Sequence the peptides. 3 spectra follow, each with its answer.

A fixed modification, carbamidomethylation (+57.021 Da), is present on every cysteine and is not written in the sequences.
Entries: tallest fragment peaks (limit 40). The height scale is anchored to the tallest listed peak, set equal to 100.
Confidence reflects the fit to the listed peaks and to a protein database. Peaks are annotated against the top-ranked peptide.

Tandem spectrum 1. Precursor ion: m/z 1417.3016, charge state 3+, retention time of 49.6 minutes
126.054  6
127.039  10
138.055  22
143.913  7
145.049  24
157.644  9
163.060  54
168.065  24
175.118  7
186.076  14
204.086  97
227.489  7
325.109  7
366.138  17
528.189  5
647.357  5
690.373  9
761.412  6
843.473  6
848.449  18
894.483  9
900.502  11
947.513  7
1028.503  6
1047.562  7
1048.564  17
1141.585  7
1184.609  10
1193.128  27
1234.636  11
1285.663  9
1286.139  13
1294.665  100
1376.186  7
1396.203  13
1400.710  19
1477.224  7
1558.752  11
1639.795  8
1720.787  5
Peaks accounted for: {"1294.67": "Y1++", "204.09": "oxonium HexNAc", "1193.13": "Y0++", "168.07": "oxonium HexNAc-2H2O", "138.06": "oxonium HexNAc fragment", "848.45": "y8", "366.14": "oxonium HexHexNAc", "1048.56": "y10", "186.08": "oxonium HexNAc-H2O", "1396.20": "Y2++", "894.48": "b8", "690.37": "y6", "947.51": "y9", "1477.22": "Y3++", "175.12": "y1", "761.41": "y7", "528.19": "oxonium Hex2HexNAc"}
Call: GCLLLSHLN[+1864.6342]ETVTVSASLESVR (0.90)
Chemical formula: C171H289N31O90S
Organism: Bos taurus

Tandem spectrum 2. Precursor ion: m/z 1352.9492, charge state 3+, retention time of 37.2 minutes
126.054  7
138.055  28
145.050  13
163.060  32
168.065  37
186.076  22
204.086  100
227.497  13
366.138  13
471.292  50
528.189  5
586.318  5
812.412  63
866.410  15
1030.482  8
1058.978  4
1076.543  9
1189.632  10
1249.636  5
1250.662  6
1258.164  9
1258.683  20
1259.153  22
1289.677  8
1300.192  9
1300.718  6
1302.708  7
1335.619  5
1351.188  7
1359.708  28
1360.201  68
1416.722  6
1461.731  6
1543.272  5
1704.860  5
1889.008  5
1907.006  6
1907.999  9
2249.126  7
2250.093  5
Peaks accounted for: {"204.09": "oxonium HexNAc", "1360.20": "Y1++ iso1", "812.41": "y7", "471.29": "y4", "168.07": "oxonium HexNAc-2H2O", "1359.71": "Y1++", "138.06": "oxonium HexNAc fragment", "186.08": "oxonium HexNAc-H2O", "866.41": "b9", "366.14": "oxonium HexHexNAc", "1189.63": "b12", "1258.16": "Y0++", "1076.54": "b11", "1302.71": "b13", "586.32": "y5", "528.19": "oxonium Hex2HexNAc"}
Call: GNVVTSHGNPILLN[+1540.5285]SSIPEDPNIK at M+1 (0.90)
Chemical formula: C167H275N33O82
Organism: Bos taurus

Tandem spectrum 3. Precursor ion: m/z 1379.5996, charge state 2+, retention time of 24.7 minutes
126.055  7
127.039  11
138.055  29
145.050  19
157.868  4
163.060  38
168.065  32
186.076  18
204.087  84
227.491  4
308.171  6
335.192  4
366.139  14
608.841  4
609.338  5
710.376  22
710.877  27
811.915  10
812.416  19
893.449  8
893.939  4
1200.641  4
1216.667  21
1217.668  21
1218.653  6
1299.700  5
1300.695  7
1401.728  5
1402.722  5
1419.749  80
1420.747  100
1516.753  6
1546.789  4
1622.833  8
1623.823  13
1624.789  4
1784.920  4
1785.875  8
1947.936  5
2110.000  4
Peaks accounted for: {"1420.75": "Y1 iso1", "204.09": "oxonium HexNAc", "1419.75": "Y1", "168.07": "oxonium HexNAc-2H2O", "138.06": "oxonium HexNAc fragment", "710.88": "Y1++ iso1", "710.38": "Y1++", "1217.67": "Y0 iso1", "1216.67": "Y0", "812.42": "Y2++ iso1", "186.08": "oxonium HexNAc-H2O", "366.14": "oxonium HexHexNAc", "1623.82": "Y2 iso1", "811.92": "Y2++", "1622.83": "Y2", "308.17": "b3", "609.34": "Y0++ iso1", "335.19": "y3", "608.84": "Y0++"}
Call: LGHVN[+1540.5285]FTISTK at M+1 (0.90)
Chemical formula: C113H185N17O61
Organism: Bos taurus

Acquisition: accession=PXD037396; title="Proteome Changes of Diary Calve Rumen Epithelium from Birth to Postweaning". The sample under study is from Bos taurus. Sample details: strain: Holstein; material: rumen epithelium. The digest was prepared with trypsin. Recorded with HCD fragmentation (instrument: Q Exactive HF).